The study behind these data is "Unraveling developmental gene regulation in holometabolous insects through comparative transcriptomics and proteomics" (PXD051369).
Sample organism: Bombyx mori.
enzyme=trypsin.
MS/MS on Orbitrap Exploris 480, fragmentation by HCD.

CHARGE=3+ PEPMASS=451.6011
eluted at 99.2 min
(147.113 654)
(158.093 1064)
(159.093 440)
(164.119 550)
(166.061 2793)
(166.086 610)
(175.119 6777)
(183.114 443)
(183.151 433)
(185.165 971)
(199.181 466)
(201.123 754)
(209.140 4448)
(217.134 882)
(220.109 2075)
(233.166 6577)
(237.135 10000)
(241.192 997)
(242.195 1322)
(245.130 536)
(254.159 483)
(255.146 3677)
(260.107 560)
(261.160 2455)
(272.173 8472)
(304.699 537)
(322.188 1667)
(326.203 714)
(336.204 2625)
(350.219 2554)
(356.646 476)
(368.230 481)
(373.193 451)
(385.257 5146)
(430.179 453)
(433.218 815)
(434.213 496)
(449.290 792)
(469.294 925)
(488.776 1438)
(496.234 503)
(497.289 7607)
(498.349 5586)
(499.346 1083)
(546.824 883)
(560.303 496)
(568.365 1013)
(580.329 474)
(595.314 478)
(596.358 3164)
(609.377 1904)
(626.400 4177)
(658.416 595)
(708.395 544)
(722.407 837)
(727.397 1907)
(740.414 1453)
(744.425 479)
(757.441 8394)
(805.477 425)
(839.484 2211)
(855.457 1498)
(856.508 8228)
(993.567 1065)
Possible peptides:
* FLVHVMQLLPR | 99%
Theoretical neutral mass: 1351.7798 Da
Cleavages seen: 9 of 10
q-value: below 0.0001
What each peak is: 175.119 is y1, 272.173 is y2, 385.257 is y3, 626.400 is y5, 757.441 is y6, 856.508 is y7, 993.567 is y8, 546.824 is y9^2, 261.160 is b2, 497.289 is b4, 596.358 is b5, 727.397 is b6, 855.457 is b7, 158.093 is y1-NH3, 255.146 is y2-NH3, 368.230 is y3-NH3, 609.377 is y5-NH3, 740.414 is y6-NH3, 839.484 is y7-NH3, 488.776 is y8-NH3^2, 233.166 is a2, 469.294 is a4, 568.365 is a5, 209.140 is internal-VH-CO, 237.135 is internal-VH, 260.107 is internal-MQ, 336.204 is internal-VHV, 350.219 is internal-LVH, 373.193 is internal-MQL, 449.290 is internal-LVHV, 496.234 is internal-HVMQ